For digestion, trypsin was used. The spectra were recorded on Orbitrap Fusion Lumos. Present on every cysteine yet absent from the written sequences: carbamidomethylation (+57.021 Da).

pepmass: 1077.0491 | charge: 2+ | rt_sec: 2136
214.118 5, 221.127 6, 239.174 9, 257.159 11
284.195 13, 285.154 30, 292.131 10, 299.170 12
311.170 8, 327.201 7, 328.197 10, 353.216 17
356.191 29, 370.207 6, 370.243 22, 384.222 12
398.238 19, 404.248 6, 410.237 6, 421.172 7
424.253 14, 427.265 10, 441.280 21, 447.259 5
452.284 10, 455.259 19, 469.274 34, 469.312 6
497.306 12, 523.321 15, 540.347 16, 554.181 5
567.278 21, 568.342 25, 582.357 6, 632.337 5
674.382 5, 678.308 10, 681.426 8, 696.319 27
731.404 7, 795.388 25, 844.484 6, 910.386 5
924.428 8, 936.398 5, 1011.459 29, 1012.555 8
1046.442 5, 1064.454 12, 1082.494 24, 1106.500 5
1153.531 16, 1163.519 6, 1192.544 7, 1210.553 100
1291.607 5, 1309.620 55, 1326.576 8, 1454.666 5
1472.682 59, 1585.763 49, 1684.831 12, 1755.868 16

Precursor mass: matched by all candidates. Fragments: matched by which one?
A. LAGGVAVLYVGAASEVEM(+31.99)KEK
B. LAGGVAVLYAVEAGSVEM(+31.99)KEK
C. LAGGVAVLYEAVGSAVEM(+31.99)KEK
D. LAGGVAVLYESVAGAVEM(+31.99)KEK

A (LAGGVAVLYVGAASEVEM(+31.99)KEK).

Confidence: fairly confident
Peak annotations:
mz,ion
404.248,y3
567.278,y4
696.319,y5
795.388,y6
924.428,y7
1011.459,y8
1082.494,y9
1153.531,y10
1210.553,y11
1309.620,y12
1472.682,y13
1585.763,y14
1684.831,y15
1755.868,y16
299.170,b4
398.238,b5
469.274,b6
568.342,b7
681.426,b8
844.484,b9
678.308,y5-H2O
1192.544,y11-H2O
1291.607,y12-H2O
1454.666,y13-H2O
370.243,a5
441.280,a6
540.347,a7
214.118,int(GGV)
284.195,int(AVL)
285.154,int(AGGV)
292.131,int(M(+31.99)K)
327.201,int(GVAV)
421.172,int(EM(+31.99)K)
447.259,int(AVLY)